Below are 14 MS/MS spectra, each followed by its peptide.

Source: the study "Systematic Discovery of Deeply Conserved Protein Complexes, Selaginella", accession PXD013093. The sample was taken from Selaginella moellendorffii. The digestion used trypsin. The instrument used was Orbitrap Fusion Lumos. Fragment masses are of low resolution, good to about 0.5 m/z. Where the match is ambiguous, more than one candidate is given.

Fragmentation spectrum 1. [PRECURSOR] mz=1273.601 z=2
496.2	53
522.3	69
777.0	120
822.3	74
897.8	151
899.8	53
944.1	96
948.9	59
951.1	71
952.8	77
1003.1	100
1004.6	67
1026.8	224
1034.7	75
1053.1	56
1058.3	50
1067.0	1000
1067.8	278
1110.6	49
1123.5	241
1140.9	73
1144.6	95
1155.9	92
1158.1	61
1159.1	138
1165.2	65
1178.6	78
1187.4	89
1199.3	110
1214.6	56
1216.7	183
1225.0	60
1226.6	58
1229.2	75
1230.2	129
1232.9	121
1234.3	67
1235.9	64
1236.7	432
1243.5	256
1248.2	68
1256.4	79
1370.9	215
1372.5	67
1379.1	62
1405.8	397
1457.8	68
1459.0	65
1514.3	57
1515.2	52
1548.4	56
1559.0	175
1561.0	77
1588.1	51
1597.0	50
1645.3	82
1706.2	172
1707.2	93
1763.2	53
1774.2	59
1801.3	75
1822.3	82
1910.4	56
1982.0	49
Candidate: VDSIPSEIM[Oxidation]TSTNEELFDYIAR
Estimated confidence: 90%
Close rivals: none found
Fragment matches:
897.8 y7
1026.8 y8
1123.5 y19++
1155.9 y9
1370.9 y11
1457.8 y12
1459.0 y12 13C
1559.0 y13
1706.2 y14
1707.2 y14 13C
1763.2 b16

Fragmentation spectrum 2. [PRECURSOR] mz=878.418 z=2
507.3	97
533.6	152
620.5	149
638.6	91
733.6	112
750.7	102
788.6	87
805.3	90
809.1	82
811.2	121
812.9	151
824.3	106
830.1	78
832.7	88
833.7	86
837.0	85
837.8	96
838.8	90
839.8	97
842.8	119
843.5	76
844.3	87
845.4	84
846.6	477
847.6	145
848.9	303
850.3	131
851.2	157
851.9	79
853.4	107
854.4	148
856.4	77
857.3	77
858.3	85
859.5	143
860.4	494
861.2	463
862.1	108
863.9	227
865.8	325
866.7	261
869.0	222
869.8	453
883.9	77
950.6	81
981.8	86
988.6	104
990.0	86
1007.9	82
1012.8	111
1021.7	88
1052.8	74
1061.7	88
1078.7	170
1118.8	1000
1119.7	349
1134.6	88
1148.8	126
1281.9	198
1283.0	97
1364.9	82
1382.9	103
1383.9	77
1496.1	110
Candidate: LM[Oxidation]LTYPAAESSGENTR
Estimated confidence: 90%
Close rivals: none found
Fragment matches:
859.5 b8-H2O
869.8 precursor-H2O++
950.6 y9
1118.8 y11
1119.7 y11 13C

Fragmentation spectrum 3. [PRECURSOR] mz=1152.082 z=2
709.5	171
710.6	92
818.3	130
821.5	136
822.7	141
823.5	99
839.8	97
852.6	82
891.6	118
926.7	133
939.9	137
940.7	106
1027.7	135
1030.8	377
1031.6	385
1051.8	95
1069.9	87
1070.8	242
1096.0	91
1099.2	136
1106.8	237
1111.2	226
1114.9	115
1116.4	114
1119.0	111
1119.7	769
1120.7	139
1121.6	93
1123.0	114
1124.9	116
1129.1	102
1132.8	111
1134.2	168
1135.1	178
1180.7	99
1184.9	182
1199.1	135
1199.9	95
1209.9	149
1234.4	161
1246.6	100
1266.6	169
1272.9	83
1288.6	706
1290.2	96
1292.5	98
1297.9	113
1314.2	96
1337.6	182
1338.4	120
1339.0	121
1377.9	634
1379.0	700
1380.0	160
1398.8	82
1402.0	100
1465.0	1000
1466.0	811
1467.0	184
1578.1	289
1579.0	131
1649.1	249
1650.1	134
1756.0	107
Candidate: QNSVILAISPANQDIATSDAM[Oxidation]K
Estimated confidence: 90%
Close rivals: none found
Fragment matches:
709.5 b7-NH3
710.6 b7-NH3 13C
822.7 b8-NH3
839.8 b8
852.6 y8
926.7 b9
1096.0 y10
1209.9 y11
1377.9 y13
1465.0 y14
1466.0 y14 13C
1578.1 y15
1579.0 y15 13C
1649.1 y16
1650.1 y16 13C

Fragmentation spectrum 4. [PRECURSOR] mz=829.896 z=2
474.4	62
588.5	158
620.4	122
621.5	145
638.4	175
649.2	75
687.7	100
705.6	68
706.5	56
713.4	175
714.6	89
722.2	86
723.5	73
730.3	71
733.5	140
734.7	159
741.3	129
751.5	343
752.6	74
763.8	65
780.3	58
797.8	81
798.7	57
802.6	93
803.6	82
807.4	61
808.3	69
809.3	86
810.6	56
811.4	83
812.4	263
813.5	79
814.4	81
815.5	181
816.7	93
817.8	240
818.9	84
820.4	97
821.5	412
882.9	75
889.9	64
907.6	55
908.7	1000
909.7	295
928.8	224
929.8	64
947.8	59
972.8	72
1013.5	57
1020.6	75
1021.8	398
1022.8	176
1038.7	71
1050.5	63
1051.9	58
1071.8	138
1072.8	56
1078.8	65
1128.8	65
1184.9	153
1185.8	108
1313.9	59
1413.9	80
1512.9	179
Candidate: SEEEYISSLM[Oxidation]DLVK
Estimated confidence: 99%
Close rivals: none found
Fragment matches:
474.4 y4
620.4 b5-H2O
621.5 y5
638.4 b5
722.2 y12++
723.5 a6
733.5 b6-H2O
734.7 y6
751.5 b6
752.6 b6 13C
810.6 a7
907.6 b8-H2O
908.7 y8
909.7 y8 13C
1020.6 b9-H2O
1021.8 y9
1022.8 y9 13C
1038.7 b9
1184.9 y10
1185.8 y10 13C
1313.9 y11
1413.9 b12
1512.9 b13

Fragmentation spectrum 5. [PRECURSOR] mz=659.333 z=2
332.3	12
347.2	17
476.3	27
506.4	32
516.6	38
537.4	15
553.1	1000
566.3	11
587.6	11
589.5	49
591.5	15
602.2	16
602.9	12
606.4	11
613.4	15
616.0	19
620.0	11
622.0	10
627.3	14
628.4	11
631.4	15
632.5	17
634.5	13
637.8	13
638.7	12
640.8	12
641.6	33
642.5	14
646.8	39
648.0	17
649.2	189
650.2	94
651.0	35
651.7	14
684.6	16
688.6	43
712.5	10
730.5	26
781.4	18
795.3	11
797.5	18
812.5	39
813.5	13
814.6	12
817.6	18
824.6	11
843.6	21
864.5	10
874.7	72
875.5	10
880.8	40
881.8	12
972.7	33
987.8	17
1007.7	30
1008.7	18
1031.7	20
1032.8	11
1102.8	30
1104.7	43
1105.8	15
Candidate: GGVPPEFQPSFR
Estimated confidence: 95%
Close rivals: none found
Fragment matches:
506.4 y4
553.1 y9++
812.5 b8
813.5 b8 13C
1007.7 y8
1008.7 y8 13C
1104.7 y9
1105.8 y9 13C

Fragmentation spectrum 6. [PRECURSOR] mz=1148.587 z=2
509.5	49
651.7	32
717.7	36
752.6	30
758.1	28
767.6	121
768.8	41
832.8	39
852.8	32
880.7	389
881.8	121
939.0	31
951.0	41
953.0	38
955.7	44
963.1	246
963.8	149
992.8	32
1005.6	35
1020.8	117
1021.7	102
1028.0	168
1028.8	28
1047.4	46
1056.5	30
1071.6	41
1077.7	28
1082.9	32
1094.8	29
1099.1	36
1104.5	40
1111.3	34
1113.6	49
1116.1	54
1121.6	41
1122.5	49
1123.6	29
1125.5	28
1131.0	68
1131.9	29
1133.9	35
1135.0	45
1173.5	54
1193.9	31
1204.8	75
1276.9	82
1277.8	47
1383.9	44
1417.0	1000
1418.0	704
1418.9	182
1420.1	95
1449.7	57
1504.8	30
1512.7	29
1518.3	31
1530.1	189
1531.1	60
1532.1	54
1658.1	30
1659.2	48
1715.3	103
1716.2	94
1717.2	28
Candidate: IEEPIGGAIPDALSTDSQVVER
Estimated confidence: 90%
Close rivals: none found
Fragment matches:
717.7 y6
767.6 b8
768.8 b8 13C
832.8 y7
852.8 a9
880.7 b9
881.8 b9 13C
963.1 y19++
1020.8 y9
1133.9 y10
1204.8 y11
1276.9 b13
1277.8 b13 13C
1417.0 y13
1418.0 y13 13C
1530.1 y14
1531.1 y14 13C
1658.1 y16

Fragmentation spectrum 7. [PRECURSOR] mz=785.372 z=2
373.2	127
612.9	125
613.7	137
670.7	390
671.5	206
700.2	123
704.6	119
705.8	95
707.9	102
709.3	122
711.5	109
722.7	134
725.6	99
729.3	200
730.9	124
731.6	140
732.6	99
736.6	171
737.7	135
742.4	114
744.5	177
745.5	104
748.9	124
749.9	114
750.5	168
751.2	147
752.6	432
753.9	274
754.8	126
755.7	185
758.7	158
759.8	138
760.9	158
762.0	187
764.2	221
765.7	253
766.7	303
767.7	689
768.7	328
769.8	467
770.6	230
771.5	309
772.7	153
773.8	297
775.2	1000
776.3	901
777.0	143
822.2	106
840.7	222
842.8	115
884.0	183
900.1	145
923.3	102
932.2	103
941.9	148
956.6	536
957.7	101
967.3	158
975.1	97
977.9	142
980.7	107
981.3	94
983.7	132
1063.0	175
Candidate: [Acetyl]-ATSAQLPADEHMTR
Estimated confidence: 85%
Close rivals: none found
Fragment matches:
373.2 b4
711.5 b7
956.6 y8
957.7 y8 13C

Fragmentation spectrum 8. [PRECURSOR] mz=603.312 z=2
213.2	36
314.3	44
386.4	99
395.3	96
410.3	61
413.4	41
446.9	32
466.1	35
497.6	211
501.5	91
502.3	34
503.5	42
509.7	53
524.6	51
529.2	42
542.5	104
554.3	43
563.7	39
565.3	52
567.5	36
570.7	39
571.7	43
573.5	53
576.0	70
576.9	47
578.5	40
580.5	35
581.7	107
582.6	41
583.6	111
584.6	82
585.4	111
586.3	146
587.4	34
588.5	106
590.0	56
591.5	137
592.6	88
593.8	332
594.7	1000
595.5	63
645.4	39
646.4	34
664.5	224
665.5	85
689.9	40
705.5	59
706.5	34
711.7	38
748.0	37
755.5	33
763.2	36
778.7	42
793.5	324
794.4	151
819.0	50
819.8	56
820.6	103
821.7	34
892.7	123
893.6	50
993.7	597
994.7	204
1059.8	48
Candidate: IVTVEYDPNR
Estimated confidence: 99%
Close rivals: none found
Fragment matches:
213.2 b2
314.3 b3
386.4 y3
395.3 b4-H2O
413.4 b4
446.9 y7++
497.6 y8++
501.5 y4
524.6 b5-H2O
542.5 b5
594.7 precursor-H2O++
664.5 y5
665.5 y5 13C
705.5 b6
706.5 b6 13C
793.5 y6
794.4 y6 13C
820.6 b7
821.7 b7 13C
892.7 y7
893.6 y7 13C
993.7 y8
994.7 y8 13C

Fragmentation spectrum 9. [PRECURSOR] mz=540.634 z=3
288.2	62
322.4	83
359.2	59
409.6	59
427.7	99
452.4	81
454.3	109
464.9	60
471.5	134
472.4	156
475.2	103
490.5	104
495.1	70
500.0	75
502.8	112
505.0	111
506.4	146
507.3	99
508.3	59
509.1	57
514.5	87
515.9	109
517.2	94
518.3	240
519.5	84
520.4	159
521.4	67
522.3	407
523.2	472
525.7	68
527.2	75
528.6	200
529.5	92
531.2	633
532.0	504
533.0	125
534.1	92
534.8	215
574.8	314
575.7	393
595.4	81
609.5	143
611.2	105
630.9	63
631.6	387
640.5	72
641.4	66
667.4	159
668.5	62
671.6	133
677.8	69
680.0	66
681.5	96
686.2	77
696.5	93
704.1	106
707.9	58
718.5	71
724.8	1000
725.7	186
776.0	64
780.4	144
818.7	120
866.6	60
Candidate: ATDALLEEVRPHIR
Estimated confidence: 90%
Close rivals: none found
Fragment matches:
359.2 b4
517.2 y13+++
518.3 y8++
522.3 y4
534.8 precursor-H2O+++
574.8 y9++
631.6 y10++
724.8 y12++

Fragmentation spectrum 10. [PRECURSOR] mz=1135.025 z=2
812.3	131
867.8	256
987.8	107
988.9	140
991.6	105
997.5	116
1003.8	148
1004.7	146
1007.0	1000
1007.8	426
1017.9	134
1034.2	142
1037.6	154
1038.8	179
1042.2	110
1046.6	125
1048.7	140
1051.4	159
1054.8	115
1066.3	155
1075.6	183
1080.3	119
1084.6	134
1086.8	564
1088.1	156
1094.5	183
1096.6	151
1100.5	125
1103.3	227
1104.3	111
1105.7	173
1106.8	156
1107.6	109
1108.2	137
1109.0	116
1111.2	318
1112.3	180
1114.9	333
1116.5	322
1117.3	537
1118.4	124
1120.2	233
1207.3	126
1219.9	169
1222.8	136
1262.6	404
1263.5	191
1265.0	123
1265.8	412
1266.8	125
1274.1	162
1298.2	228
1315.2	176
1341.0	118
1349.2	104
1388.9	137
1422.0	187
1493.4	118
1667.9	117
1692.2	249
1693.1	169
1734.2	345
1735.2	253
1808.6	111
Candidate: FQMEPNTGVTFNDVAGVDEAK
Estimated confidence: 90%
Close rivals: none found
Fragment matches:
867.8 y17++
1017.9 y10
1105.7 b10
1265.8 y12
1266.8 y12 13C
1422.0 y14
1734.2 y17
1735.2 y17 13C

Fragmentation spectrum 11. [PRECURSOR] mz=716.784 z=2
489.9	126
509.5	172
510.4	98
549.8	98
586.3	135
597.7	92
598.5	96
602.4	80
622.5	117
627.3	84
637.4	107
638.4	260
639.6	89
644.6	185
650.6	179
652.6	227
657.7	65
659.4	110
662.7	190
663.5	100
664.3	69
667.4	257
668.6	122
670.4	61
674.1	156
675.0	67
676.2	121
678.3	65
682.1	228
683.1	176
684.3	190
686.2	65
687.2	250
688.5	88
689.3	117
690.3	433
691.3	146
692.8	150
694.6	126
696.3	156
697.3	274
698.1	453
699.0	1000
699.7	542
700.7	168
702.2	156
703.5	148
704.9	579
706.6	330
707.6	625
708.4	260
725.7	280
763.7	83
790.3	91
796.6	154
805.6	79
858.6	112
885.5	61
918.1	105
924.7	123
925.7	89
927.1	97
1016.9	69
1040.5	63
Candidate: YGGDDEASEGYGGR
Estimated confidence: 90%
Close rivals: none found
Fragment matches:
509.5 y5
637.4 b6
638.4 y6
690.3 b7-H2O
691.3 b7-H2O 13C
707.6 precursor-H2O++
725.7 y7
796.6 y8
1040.5 y10

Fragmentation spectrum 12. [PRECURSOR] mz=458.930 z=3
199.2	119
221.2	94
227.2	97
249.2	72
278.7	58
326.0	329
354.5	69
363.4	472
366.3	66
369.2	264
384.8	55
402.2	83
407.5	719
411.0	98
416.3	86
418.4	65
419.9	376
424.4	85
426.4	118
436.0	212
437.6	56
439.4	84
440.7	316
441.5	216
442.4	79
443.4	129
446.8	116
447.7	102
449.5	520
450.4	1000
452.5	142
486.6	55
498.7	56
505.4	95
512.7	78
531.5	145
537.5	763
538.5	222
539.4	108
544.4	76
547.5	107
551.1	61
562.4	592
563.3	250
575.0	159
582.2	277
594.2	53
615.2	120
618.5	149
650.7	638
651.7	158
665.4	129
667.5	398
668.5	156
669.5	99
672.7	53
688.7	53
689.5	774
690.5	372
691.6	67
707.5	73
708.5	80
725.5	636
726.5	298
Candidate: RGPLIIYGTEGAK
Estimated confidence: 98%
Close rivals: none found
Fragment matches:
326.0 b6++
363.4 y7++
407.5 b7++
419.9 y8++
424.4 b4
436.0 b8++
486.6 b9++
505.4 y5
537.5 b5
538.5 b5 13C
551.1 b10++
562.4 y6
563.3 y6 13C
615.2 b12++
650.7 b6
651.7 b6 13C
707.5 y7-H2O
725.5 y7
726.5 y7 13C

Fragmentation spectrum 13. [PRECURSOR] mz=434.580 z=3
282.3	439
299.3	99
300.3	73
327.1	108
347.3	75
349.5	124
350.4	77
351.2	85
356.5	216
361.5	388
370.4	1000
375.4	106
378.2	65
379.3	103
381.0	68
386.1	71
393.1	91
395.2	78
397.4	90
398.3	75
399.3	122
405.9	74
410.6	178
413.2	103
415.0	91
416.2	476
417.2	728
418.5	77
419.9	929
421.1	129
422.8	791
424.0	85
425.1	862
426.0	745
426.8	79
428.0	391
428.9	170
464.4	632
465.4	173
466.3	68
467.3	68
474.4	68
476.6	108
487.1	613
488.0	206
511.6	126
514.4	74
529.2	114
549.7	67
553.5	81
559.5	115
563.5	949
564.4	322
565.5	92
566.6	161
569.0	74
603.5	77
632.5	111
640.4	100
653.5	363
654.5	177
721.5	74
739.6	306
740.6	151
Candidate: GLRPESVVLM[Oxidation]GK
Estimated confidence: 95%
Close rivals: none found
Fragment matches:
299.3 a3
351.2 y3
370.4 b7++
375.4 y7++
419.9 b8++
464.4 y4
465.4 y4 13C
476.6 b9++
553.5 b5
563.5 y5
564.4 y5 13C
566.6 y10++
640.4 b6
721.5 b7-H2O
739.6 b7
740.6 b7 13C

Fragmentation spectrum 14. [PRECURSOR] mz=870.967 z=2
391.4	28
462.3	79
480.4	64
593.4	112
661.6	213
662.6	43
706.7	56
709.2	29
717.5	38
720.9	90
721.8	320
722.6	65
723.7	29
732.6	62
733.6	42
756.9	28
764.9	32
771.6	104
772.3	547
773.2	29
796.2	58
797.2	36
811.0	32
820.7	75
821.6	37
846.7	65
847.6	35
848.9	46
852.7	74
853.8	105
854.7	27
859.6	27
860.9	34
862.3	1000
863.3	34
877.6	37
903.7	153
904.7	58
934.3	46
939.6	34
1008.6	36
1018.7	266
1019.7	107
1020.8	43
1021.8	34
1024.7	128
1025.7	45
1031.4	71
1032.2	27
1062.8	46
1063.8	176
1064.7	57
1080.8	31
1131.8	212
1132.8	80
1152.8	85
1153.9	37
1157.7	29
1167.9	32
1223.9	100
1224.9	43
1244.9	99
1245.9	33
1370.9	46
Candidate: QPVTALIDGNAPEFLR
Estimated confidence: 99%
Close rivals: none found
Fragment matches:
480.4 b5-NH3
593.4 b6-NH3
661.6 y5
662.6 y5 13C
706.7 b7-NH3
709.2 y13++
723.7 b7
732.6 y6
820.7 b8-H2O
846.7 y7
847.6 y7 13C
862.3 precursor-H2O++
877.6 b9-H2O
903.7 y8
904.7 y8 13C
1018.7 y9
1019.7 y9 13C
1062.8 b11-H2O
1063.8 b11-NH3
1064.7 b11-NH3 13C
1080.8 b11
1131.8 y10
1132.8 y10 13C
1244.9 y11
1245.9 y11 13C